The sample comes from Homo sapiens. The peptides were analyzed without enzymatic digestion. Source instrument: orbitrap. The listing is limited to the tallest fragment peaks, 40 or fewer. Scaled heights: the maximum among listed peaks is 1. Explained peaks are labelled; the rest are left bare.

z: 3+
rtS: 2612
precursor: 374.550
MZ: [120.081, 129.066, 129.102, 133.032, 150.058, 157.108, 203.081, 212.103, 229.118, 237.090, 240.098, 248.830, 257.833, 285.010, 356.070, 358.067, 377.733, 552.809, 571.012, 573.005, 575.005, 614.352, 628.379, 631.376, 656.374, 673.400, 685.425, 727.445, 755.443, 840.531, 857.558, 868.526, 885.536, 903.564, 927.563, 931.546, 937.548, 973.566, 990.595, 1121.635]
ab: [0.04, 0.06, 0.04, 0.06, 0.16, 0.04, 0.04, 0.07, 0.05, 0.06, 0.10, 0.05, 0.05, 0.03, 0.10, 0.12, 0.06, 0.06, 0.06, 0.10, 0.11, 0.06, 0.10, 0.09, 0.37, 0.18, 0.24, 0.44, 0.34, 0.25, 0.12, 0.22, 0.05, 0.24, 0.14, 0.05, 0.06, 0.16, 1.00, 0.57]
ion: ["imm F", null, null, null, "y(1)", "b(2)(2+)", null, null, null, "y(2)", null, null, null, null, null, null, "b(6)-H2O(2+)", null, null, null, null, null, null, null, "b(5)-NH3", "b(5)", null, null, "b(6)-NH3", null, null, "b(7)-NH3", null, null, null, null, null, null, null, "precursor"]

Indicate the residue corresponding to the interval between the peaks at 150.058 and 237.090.
Spacing 87.032 -> serine (S), residue mass 87.032.

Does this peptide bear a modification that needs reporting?
Modifications to report: none.

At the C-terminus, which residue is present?
It is methionine (M).

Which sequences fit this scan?
RRGFRVLSM
Match confidence: 0.99
Other candidates: none close